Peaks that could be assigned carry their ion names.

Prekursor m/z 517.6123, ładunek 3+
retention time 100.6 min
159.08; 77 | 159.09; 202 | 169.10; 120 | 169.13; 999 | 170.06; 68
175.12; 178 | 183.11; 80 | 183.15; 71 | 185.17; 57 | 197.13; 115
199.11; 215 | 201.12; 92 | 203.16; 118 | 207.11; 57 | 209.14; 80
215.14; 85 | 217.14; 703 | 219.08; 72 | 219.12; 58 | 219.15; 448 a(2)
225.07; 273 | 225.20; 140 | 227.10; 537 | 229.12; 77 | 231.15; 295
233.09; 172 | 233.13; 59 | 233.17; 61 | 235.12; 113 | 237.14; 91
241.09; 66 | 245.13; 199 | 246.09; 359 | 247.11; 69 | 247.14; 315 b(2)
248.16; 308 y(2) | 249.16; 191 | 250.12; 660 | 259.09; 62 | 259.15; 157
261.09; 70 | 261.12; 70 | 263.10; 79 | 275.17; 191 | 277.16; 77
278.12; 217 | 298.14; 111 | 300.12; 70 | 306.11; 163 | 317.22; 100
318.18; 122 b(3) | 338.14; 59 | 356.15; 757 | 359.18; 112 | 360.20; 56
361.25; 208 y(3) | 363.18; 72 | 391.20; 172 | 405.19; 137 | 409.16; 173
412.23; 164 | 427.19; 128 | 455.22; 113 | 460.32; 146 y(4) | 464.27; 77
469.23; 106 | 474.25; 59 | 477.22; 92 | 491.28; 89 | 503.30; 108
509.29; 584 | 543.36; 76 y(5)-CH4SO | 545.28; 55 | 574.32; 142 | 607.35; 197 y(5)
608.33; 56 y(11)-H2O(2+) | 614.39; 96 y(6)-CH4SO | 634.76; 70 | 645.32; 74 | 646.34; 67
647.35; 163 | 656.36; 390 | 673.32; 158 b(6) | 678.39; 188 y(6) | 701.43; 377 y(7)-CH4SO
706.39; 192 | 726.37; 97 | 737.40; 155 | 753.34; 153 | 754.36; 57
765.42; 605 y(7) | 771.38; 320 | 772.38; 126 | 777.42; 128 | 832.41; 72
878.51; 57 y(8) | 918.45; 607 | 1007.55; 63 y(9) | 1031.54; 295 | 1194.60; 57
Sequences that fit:
#1 VFAPEEISAM[Oxidation]VLTK | 0.99
PTMs: oxidation on M10 | Chemical formula: C70H115N15O22S | Theoretical neutral mass: 1549.8062 Da | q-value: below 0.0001 | Precursor neutral mass: 1549.815 Da | Residues the ladder does not order: V1-F2, P4-E5, T13-K14

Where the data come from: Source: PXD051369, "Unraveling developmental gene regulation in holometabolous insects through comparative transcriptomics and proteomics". Material from Bombyx mori was analysed. Enzymatic digestion was performed using trypsin. Spectra were recorded on Orbitrap Exploris 480 using HCD fragmentation.